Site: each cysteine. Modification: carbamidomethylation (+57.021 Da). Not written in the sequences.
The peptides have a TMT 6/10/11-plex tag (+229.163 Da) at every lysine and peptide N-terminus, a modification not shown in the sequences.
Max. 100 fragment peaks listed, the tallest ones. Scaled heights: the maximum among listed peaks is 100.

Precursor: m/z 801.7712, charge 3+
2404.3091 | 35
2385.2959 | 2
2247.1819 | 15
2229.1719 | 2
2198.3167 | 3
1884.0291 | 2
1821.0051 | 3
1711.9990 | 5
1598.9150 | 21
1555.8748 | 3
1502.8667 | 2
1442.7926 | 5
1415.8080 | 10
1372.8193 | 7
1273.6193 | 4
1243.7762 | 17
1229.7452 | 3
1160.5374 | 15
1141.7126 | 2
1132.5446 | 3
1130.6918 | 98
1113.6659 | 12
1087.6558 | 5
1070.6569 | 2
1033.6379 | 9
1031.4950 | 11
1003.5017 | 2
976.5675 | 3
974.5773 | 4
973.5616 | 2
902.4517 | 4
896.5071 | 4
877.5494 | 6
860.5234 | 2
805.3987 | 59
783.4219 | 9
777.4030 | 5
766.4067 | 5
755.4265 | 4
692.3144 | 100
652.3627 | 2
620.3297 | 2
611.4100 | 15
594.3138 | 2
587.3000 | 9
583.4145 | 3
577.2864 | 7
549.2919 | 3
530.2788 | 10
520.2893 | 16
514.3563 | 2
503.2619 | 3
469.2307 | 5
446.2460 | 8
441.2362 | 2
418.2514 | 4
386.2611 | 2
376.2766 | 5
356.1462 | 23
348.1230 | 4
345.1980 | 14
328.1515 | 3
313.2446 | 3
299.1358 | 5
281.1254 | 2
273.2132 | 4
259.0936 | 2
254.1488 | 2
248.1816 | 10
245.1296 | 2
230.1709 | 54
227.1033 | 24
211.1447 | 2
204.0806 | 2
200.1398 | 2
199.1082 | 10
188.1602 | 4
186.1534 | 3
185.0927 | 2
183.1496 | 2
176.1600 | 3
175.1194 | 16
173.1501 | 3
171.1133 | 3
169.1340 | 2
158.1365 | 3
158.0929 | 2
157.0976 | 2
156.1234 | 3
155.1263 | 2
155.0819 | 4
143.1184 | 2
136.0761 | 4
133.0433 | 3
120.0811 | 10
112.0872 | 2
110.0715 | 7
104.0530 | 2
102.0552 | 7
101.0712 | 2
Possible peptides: {"DTMDLPEELPGVKPFTR": "99%"}
Modifications: only the fixed ones
Theoretical neutral mass: 2402.2921 Da
Mass error: -0.1 ppm
Bonds covered: 13 of 16
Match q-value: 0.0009
Taxon: Homo sapiens
Order taken from the database: G11-V12, P14-T16
Fragment matches: 102.0552 E immonium | 104.0530 M immonium | 112.0872 R-NH3 immonium | 120.0811 F immonium | 155.0819 int. PG | 157.0976 int. GV | 158.0929 y1-NH3 | 175.1194 y1 | 183.1496 int. LP-CO | 199.1082 int. PE-CO | 211.1447 int. LP | 227.1033 int. PE | 230.1709 intact tag | 245.1296 int. PF | 254.1488 int. PGV | 259.0936 int. EE | 345.1980 b1 | 348.1230 int. TMD | 356.1462 int. PEE | 418.2514 a2 | 446.2460 b2 | 469.2307 int. LPEE | 503.2619 y4-NH3 | 514.3563 int. GVK | 520.2893 y4 | 549.2919 a3 | 577.2864 b3 | 611.4100 int. PGVK | 692.3144 b4 | 777.4030 a5 | 805.3987 b5 | 860.5234 y5-NH3 | 877.5494 y5 | 902.4517 b6 | 1003.5017 a7 | 1031.4950 b7 | 1033.6379 y7 | 1113.6659 y8-NH3 | 1130.6918 y8 | 1132.5446 a8 | 1160.5374 b8 | 1243.7762 y9 | 1273.6193 b9 | 1372.8193 y10 | 1598.9150 y12 | 1711.9990 y13 | 1884.0291 b13

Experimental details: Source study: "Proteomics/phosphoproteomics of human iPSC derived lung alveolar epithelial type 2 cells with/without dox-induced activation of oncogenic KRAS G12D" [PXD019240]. Sample: Homo sapiens. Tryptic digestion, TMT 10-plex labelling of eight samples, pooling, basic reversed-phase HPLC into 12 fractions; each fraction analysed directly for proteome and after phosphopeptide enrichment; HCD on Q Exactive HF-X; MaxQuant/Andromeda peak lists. The sample: strain: iPSC line with NKX2-1 GFP and SFTPC tdTomato reporters; material: iPSC-derived alveolar epithelial type 2 cells; genotype: doxycycline-inducible KRAS G12D in AAVS1; extract: whole proteome; tmt mix: doxycycline vs vehicle. Proteolytic enzyme: trypsin. The instrument in this experiment was Q Exactive HF-X. The peak lists were processed by MaxQuant, which moves fragments of known charge to their 1+ m/z.